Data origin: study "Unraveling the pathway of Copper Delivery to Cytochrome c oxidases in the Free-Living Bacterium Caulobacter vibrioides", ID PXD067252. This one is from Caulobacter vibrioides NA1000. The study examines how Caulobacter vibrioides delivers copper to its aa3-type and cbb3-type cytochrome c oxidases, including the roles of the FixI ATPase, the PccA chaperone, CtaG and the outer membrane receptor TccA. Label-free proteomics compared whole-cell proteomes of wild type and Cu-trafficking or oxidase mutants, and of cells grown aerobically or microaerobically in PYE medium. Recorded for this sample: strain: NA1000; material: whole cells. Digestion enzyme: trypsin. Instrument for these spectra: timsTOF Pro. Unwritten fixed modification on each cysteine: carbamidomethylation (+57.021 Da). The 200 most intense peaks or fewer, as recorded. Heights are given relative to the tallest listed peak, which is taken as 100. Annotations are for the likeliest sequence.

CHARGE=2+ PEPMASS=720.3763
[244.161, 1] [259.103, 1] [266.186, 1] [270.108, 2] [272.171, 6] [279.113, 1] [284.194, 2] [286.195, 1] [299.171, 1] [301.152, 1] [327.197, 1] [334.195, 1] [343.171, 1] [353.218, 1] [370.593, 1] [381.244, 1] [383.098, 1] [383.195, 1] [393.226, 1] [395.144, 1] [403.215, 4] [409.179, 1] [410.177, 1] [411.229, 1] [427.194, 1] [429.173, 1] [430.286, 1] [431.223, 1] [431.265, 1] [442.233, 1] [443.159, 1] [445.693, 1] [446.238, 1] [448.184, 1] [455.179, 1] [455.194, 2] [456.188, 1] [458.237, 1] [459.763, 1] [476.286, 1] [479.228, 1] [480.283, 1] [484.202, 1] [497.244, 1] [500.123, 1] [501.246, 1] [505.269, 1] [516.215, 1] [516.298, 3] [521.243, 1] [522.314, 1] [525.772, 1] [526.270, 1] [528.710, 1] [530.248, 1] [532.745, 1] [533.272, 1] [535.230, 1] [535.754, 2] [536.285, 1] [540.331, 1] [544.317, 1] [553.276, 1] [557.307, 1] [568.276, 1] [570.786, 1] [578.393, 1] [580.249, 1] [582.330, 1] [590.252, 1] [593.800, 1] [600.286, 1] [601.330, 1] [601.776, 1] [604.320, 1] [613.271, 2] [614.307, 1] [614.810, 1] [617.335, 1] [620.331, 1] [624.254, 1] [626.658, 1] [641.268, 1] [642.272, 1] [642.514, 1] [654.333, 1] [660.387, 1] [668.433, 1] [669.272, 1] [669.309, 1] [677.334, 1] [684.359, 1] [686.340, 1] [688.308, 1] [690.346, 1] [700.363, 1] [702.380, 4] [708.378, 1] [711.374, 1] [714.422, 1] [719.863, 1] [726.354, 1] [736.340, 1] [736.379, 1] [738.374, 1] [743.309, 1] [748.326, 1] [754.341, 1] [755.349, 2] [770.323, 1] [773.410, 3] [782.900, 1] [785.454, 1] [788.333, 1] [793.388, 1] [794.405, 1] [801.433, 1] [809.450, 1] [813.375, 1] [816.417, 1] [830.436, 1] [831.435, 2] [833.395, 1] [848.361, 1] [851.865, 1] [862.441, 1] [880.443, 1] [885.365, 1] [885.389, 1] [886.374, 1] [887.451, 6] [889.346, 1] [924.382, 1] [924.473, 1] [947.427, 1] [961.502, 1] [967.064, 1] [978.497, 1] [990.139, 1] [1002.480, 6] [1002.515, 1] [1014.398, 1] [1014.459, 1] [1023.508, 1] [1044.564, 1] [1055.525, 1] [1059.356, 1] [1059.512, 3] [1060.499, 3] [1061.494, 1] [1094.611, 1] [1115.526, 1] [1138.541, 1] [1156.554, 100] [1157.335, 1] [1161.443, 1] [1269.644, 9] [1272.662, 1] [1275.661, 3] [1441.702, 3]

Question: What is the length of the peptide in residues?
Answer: A total of 14 residues.

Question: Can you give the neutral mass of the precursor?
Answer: Using (m/z − 1.00728) × 2, the mass is 1438.738 Da.

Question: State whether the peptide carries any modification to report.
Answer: Nope.

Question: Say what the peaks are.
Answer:
y11+ 1156.55
y12+ 1269.64
y8+ 887.45
y2+ 272.17
y9+ 1002.48
y3+ 403.22
y5+ 702.38
y4+ 516.30
y10+ 1059.51
y6+ 773.41
int(PGD) 270.11
b3+ 284.19
y11-H2O+ 1138.54
y7+ 830.44
b9+ 738.37
y10++ 530.25
b3-H2O+ 266.19
int(IPGD) 383.20
precursor-H2O++ 711.37
b10+ 924.47
y10-H2O++ 521.24
b4+ 381.24

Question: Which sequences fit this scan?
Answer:
- GLIPGDGGAWLMPR - 0.99